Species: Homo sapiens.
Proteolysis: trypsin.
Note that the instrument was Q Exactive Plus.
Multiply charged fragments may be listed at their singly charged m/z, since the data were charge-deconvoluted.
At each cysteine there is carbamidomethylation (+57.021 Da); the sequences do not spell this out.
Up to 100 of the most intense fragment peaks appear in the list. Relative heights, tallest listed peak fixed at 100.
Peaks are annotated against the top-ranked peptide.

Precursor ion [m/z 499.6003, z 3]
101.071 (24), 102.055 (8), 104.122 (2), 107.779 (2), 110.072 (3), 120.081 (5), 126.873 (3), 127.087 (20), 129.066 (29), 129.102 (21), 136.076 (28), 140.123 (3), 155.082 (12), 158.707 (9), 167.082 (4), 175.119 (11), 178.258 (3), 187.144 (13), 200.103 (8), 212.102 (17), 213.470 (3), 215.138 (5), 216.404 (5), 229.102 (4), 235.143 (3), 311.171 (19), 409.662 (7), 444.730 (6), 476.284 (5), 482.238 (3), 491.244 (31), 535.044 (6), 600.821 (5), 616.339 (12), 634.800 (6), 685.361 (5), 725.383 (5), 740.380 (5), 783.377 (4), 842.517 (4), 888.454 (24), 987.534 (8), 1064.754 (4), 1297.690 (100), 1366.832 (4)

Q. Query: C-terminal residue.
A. Arginine (R).

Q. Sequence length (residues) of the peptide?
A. 14 residues in total.

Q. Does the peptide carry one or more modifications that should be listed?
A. No modification to report.

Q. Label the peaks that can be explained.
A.
* 1297.690 = y11
* 129.066 = b2
* 136.076 = imm. Y
* 888.454 = y7
* 101.071 = a2
* 311.171 = int PNV
* 212.102 = int PN
* 175.119 = y1
* 200.103 = b3
* 987.534 = y8
* 444.730 = y7++
* 600.821 = y10++
* 725.383 = y6

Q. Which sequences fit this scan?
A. GAAPNVVYTYTGKR
Confidence in the match: 99%

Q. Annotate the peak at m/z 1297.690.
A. Identity of m/z 1297.690: y11 - the last 11 residues (PNVVYTYTGKR), charge 1+.

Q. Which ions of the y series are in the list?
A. y1, y6, y7, y8, y10 and y11.

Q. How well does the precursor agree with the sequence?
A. Computed m/z 499.6001, giving +0.5 ppm error.